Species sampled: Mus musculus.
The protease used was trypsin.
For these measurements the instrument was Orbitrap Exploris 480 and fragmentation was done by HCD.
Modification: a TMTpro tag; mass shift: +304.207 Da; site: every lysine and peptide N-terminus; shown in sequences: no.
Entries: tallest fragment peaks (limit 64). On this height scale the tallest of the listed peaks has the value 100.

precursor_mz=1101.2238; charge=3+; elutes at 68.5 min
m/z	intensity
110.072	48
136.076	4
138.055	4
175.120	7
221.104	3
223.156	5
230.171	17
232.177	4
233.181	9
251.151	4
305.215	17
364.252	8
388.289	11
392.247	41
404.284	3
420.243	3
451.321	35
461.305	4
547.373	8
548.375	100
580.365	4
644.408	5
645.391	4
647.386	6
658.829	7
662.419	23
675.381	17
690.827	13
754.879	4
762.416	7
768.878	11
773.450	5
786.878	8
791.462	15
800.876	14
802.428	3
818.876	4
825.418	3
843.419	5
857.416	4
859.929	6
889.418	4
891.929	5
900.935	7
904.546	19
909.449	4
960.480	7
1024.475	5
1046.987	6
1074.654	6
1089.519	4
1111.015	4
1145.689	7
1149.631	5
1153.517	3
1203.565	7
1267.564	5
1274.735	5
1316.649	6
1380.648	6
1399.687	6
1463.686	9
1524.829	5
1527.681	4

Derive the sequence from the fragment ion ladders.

The precursor's neutral mass is 3300.650 Da, given m/z 1101.2238 and charge 3+.

y ladder, read from the C-terminal end, beginning with water plus a proton (19.018):
y1 451.321: +432.303 = K(+304.21)
y2 548.375: +97.054 = P
y3 662.419: +114.044 = N
y4 791.462: +129.043 = E
y5 904.546: +113.084 = L/I
y7 1074.654: +170.108 = a gap that fits A + V, or G + L/I (order open)
y8 1145.689: +71.035 = A
y9 1274.735: +129.046 = E
y11 1524.829: +250.094 = a gap that fits C + F, or S + Y (order open)
Last y -> MH+ (whole peptide): 1776.83 = unidentified residues

We read the b series from the N-terminus, starting from a proton (1.007):
b1 392.247: +391.240 = S with the terminal +304.21
b3 675.381: +283.134 = a gap that fits P + W (order open)
b4 762.416: +87.035 = S
b5 909.449: +147.033 = M(+15.99)
b6 1024.475: +115.026 = D
b7 1153.517: +129.042 = E
b8 1267.564: +114.047 = N
b9 1380.648: +113.084 = L/I
b10 1527.681: +147.033 = M(+15.99)

Across the two ladders, b 1527.681 to the complement of y 1524.829: 250.15 = a gap that fits H + L/I (order open)

What the steps support is S<gap 283.134>SM(ox)DENLM(ox)<gap 250.15><gap 250.094>EA<gap 170.108>LENPK; they leave the rest open. Mass does not tell L from I, so L stands for either.

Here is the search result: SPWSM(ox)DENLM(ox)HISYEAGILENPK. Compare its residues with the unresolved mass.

PW weighs 283.132, for the gap of 283.134.
HI weighs 250.143, for the gap of 250.15.
SY weighs 250.095, for the gap of 250.094.
GI weighs 170.106, for the gap of 170.108.
Whole peptide: calculated 3300.629 Da, measured 3300.650.

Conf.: 99%
Identified fragments: 110.072: immonium H; 136.076: immonium Y; 223.156: int HI-CO; 251.151: int HI; 305.215: whole tag; 364.252: a1; 392.247: b1; 451.321: y1; 461.305: a2; 548.375: y2; 644.408: y3-H2O; 645.391: y3-NH3; 647.386: a3; 662.419: y3; 675.381: b3; 762.416: b4; 773.450: y4-H2O; 791.462: y4; 889.418: b12^2; 904.546: y5; 909.449: b5; 960.480: b6-CH4SO; 1024.475: b6; 1074.654: y7; 1089.519: b7-CH4SO; 1145.689: y8; 1153.517: b7; 1203.565: b8-CH4SO; 1267.564: b8; 1274.735: y9; 1316.649: b9-CH4SO; 1380.648: b9; 1463.686: b10-CH4SO; 1524.829: y11; 1527.681: b10